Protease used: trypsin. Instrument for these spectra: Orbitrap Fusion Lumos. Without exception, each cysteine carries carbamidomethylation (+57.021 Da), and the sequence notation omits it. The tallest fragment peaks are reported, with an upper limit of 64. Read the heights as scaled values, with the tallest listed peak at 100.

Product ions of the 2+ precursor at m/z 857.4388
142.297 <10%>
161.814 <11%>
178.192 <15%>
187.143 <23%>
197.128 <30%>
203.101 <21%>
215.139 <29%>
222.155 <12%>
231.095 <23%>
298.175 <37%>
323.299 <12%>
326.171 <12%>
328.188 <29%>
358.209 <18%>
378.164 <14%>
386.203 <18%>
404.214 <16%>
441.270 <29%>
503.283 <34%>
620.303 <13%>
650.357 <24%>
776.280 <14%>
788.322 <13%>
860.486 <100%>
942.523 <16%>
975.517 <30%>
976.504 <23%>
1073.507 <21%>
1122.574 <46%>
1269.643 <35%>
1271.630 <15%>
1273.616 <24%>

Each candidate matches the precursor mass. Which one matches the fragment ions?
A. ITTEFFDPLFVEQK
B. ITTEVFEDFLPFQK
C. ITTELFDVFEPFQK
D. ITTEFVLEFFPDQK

Candidate A.

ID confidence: confident, 99%
Peaks accounted for: 404.21 (y3), 503.28 (y4), 650.36 (y5), 860.49 (y7), 975.52 (y8), 1122.57 (y9), 1269.64 (y10), 215.14 (b2), 386.20 (y3-H2O), 197.13 (b2-H2O), 298.18 (b3-H2O), 187.14 (a2), 203.10 (int TT), 231.10 (int TE), 326.17 (int DPL), 358.21 (int PLF), 378.16 (int TEF)